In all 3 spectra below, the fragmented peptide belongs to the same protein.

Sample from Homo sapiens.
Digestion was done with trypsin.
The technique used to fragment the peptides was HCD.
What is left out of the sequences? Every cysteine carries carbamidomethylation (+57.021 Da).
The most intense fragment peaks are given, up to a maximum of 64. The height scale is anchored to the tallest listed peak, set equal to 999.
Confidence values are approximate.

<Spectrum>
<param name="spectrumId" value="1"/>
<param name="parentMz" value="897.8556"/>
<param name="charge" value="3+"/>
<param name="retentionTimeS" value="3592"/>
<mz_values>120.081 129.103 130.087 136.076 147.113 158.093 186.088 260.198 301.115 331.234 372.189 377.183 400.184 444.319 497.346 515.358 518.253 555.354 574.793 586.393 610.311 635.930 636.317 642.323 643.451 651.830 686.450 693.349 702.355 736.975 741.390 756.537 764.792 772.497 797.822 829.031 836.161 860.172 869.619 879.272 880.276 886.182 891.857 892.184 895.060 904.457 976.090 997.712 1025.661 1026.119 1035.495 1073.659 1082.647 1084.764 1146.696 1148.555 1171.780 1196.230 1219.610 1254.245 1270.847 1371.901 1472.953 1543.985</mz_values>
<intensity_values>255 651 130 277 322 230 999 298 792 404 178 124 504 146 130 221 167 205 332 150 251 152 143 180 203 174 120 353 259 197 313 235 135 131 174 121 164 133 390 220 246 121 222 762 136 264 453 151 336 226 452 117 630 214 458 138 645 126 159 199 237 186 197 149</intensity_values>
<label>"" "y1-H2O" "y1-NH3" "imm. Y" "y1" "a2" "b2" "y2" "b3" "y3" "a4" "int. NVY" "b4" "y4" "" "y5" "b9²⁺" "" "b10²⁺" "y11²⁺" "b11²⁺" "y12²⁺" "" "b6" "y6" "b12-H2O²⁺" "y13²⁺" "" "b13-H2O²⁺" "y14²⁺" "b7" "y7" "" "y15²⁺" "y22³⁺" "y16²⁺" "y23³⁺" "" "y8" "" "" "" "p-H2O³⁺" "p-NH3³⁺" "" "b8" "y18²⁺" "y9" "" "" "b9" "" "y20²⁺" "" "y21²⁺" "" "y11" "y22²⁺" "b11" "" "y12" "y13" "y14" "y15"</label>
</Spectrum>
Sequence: NADVKNVYMLATTVSSKILKAIALK [99%]

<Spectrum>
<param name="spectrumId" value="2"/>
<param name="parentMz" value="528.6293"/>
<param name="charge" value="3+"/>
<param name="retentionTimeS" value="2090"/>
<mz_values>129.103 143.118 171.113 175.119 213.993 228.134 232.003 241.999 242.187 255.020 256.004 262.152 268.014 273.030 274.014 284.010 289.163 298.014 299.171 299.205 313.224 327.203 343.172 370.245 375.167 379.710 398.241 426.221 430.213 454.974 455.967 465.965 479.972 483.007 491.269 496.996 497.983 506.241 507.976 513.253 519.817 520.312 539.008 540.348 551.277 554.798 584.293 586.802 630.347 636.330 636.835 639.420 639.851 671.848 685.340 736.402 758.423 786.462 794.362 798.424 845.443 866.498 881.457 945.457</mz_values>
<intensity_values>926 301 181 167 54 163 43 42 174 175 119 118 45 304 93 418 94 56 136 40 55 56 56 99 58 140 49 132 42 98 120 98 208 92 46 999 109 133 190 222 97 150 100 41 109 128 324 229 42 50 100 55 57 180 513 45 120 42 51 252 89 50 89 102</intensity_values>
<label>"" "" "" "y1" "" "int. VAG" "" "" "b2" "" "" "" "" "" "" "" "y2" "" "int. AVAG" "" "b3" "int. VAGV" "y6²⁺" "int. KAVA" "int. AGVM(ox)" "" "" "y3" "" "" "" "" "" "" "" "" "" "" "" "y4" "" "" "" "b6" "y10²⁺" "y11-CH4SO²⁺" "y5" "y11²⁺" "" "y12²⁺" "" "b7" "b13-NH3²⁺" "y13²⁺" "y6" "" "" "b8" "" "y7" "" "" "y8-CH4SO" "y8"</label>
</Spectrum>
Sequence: LKAVAGVM(ox)ITASHNR [99%]

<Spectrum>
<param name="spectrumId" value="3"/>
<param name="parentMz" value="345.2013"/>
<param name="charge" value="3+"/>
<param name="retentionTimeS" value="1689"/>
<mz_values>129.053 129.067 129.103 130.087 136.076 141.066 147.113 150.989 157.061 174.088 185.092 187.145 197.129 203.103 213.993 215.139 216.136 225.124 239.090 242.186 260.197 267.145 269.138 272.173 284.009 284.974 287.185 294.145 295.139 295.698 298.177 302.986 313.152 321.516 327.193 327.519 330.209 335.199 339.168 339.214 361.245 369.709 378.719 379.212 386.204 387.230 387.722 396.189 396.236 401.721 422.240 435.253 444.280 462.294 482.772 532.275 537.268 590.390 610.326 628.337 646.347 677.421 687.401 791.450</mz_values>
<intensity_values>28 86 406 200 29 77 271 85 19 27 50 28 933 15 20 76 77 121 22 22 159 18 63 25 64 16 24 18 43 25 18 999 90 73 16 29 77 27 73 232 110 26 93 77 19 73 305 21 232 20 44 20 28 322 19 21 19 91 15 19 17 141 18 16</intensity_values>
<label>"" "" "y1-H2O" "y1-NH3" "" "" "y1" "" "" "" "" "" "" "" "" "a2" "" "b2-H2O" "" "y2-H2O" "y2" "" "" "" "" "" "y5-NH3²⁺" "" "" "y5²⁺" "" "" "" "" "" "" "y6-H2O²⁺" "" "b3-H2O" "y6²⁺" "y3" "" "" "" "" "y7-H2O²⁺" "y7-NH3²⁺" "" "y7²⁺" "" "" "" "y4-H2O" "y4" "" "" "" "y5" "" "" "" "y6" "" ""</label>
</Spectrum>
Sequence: ELNSKTTLK [99%]

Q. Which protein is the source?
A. Glucose 1,6-bisphosphate synthase (PGM2L1, Q6PCE3).

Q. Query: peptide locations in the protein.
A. LKAVAGVMITASHNR (164-178), ELNSKTTLK (251-259), NADVKNVYMLATTVSSKILKAIALK (376-400).

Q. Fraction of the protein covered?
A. Sequence coverage: 49/622 residues, 8%.